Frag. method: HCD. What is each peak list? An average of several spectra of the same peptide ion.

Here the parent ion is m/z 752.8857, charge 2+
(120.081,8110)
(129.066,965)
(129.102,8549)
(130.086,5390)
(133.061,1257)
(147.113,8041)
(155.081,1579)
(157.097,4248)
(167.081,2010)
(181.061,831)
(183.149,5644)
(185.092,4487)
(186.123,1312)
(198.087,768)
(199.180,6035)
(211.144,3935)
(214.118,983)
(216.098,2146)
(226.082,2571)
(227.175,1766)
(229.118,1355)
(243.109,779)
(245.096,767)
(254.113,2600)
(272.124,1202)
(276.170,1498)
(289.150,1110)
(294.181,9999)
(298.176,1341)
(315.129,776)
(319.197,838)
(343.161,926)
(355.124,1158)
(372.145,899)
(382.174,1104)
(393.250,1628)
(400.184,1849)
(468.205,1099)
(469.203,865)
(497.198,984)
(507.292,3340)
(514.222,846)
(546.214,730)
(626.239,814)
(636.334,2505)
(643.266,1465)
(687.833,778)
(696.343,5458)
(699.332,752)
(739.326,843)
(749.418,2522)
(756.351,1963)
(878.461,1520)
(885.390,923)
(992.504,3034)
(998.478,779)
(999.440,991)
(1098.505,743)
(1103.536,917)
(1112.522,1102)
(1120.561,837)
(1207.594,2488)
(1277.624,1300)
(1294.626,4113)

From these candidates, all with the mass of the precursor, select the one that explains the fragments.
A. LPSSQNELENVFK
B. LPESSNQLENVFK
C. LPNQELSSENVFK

Answer: A

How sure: secure
What each peak is:
* 147.113 = y1
* 294.181 = y2
* 393.250 = y3
* 507.292 = y4
* 636.334 = y5
* 749.418 = y6
* 878.461 = y7
* 992.504 = y8
* 1120.561 = y9
* 1207.594 = y10
* 1294.626 = y11
* 696.343 = y12²⁺
* 211.144 = b2
* 298.176 = b3
* 756.351 = b7
* 998.478 = b9
* 1112.522 = b10
* 129.102 = y1-H2O
* 130.086 = y1-NH3
* 276.170 = y2-H2O
* 1103.536 = y9-NH3
* 687.833 = y12-NH3²⁺
* 739.326 = b7-NH3
* 183.149 = a2
* 157.097 = int PS-CO
* 167.081 = int PS-H2O
* 185.092 = int PS
* 186.123 = int NV-CO
* 198.087 = int SQ-H2O
* 214.118 = int NV
* 216.098 = int SQ
* 243.109 = int QN
* 254.113 = int PSS-H2O
* 272.124 = int PSS
* 343.161 = int ENV
* 372.145 = int QNE
* 400.184 = int PSSQ
* 514.222 = int PSSQN
* 643.266 = int PSSQNE
* 120.081 = F immonium